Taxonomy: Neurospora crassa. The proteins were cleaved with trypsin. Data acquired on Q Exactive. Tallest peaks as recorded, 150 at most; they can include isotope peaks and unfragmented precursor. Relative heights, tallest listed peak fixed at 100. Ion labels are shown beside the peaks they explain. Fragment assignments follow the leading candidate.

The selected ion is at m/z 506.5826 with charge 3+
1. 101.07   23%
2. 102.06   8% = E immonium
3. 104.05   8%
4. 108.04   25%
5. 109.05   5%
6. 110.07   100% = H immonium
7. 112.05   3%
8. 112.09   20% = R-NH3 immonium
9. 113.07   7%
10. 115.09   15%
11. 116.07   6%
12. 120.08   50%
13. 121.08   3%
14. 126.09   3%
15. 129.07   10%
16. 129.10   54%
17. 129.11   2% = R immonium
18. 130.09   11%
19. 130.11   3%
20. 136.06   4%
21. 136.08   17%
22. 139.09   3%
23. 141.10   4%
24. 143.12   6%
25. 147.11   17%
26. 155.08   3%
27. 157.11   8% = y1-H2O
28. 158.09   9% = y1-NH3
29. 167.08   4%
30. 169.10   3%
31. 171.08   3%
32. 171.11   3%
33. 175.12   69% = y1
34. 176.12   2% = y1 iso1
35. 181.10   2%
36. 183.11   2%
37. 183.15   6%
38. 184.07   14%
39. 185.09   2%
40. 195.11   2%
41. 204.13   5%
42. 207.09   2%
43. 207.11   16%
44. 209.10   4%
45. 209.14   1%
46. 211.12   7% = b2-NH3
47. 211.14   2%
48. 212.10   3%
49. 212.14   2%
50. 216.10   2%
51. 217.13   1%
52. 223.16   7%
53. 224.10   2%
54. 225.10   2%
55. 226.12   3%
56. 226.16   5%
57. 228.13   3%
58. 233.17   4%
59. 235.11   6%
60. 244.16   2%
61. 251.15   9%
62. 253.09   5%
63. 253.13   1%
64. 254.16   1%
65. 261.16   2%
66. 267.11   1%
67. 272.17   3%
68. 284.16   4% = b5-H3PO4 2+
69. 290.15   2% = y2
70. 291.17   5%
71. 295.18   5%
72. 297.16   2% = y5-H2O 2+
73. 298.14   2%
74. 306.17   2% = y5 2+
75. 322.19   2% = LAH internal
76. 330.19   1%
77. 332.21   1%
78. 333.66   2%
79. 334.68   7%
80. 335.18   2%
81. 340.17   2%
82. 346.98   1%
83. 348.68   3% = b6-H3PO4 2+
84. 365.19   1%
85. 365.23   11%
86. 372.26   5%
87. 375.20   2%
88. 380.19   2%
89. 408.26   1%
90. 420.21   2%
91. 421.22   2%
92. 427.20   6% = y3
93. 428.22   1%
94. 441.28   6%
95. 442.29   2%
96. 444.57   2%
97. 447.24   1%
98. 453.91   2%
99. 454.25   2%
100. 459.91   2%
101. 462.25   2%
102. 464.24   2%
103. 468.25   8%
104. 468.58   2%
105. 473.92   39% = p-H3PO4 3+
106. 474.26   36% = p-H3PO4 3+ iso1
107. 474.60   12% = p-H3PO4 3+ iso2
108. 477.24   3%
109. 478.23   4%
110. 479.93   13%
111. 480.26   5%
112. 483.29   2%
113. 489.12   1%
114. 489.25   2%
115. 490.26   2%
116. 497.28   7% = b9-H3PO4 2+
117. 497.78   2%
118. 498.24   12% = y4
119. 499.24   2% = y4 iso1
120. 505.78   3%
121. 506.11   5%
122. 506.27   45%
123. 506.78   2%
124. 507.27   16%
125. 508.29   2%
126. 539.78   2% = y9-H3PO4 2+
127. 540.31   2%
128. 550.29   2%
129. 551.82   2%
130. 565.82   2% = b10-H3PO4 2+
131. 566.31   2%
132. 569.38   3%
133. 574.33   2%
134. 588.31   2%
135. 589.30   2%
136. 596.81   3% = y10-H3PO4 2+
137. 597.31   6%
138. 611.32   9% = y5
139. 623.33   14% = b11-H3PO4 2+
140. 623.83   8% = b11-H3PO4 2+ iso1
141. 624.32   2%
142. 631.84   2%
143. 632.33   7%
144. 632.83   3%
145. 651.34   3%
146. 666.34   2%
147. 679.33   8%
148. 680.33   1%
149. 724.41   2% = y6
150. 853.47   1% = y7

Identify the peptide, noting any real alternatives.
ARNS(ph)RELLAHDR
ID confidence: near certain

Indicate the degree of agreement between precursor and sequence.
The theoretical value, m/z 506.5826, yields a relative error of 0.0 ppm.

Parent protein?
Type I phosphodiesterase/nucleotide pyrophosphatase (NCU00632, Q7SI20), residues 52 to 63.

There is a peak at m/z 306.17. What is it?
The peak at m/z 306.17 is y5 2+: the last 5 residues (LAHDR), charge 2+.